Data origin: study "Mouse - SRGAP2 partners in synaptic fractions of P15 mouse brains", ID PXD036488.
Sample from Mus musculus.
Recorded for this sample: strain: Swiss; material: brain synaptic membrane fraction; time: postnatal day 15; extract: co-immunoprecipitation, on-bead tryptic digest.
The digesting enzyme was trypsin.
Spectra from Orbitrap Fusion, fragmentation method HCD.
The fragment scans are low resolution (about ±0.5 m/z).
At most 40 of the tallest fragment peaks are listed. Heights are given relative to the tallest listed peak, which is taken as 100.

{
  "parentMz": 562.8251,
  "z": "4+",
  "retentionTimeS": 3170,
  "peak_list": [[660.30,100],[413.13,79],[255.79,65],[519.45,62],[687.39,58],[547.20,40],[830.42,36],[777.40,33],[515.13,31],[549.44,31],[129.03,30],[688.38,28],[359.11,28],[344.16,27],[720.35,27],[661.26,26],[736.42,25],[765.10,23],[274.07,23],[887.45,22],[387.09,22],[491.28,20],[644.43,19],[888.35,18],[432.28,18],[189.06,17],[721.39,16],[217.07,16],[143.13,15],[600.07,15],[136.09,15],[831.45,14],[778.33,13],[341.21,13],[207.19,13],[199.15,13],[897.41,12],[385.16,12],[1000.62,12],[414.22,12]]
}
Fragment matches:
687.39: y6
344.16: y6^2
887.45: y8 +SL
1000.62: y9 +L
644.43: y12^2 +SSL
736.42: y14^2 +PS
491.28: y14^3
765.10: y15^2 +G
143.13: b2^2 +RQ
413.13: b3 +Q
207.19: b3^2
255.79: b4^2 +P
720.35: b6 +PL
777.40: b7 +G
830.42: b16^2
129.03: a1
385.16: a3
414.22: b3 M+1
688.38: y6 M+1
721.39: b6 M+1
778.33: b7 M+1
Ranked matches:
1. RQQPPLGPSSSLLSLPSLKSR | 0.99
Elemental formula: C98H170N30O30
Error: +0.6 ppm
Backbone bonds with an ion: 10 of 20
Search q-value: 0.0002
Protein's organism: Mus musculus
Residues the ladder does not order: R1-Q2, P5-L6, P8-S9, S10-L12, S14-L15, S17-R21